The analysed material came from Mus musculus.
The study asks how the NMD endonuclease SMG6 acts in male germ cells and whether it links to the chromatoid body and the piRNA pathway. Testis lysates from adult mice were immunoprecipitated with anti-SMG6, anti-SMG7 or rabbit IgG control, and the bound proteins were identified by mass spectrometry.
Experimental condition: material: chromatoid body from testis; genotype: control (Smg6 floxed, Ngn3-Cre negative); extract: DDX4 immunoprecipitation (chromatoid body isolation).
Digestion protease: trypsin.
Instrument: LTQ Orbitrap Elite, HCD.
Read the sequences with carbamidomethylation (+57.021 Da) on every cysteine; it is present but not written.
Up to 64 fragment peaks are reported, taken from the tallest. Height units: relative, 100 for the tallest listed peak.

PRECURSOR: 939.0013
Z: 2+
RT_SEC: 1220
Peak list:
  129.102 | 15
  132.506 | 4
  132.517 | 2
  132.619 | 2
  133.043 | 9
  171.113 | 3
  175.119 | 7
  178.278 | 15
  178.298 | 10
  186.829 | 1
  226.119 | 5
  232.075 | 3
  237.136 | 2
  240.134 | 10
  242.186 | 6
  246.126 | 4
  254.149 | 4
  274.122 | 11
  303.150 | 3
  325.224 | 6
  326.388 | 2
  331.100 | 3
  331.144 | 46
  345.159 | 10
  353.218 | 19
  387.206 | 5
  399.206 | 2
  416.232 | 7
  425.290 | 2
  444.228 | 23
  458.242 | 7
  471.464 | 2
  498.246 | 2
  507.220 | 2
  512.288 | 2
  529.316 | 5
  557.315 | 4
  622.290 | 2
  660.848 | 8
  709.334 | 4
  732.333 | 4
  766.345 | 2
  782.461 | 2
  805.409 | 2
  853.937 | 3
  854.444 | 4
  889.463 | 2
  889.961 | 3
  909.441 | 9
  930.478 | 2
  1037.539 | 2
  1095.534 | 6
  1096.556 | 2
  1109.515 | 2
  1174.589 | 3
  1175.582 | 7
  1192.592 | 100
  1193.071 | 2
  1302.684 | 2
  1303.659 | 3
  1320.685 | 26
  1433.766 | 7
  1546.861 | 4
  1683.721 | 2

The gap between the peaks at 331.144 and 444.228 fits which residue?
For a gap of 113.084, the match is leucine or isoleucine (L/I), with residue mass 113.084.

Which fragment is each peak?
y(1) +R at 175.119; y(5) at 622.290; y(6) +S at 709.334; y(8) +SI at 909.441; y(10) +SV at 1095.534; y(11) +P at 1192.592; y(12) +K at 1320.685; y(12)^2+ at 660.848; y(13) +I at 1433.766; y(14) +L at 1546.861; y(15)^2+ +C at 853.937; y(16)^2+ +A at 889.463; b(2) +VA at 171.113; b(3) +C at 331.144; b(4) +L at 444.228; b(5) +I at 557.315; b(7) +KP at 782.461; y(11)-H2O at 1174.589; y(11)-NH3 at 1175.582; y(12)-H2O at 1302.684; y(12)-NH3 at 1303.659; a(3) at 303.150; a(4) at 416.232; a(5) at 529.316; precursor-NH3^2+ at 930.478; int AC at 232.075; int IK at 242.186; int CL-CO at 246.126; int CL at 274.122; int ACL at 345.159; int CLI at 387.206; int ACLI at 458.242; imm C(cam) at 133.043; y(15)^2+ 13C at 854.444; y(16)^2+ 13C at 889.961

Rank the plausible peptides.
VACLIKPSVSISFNGER
Confidence: almost certain
Other possibilities: nothing close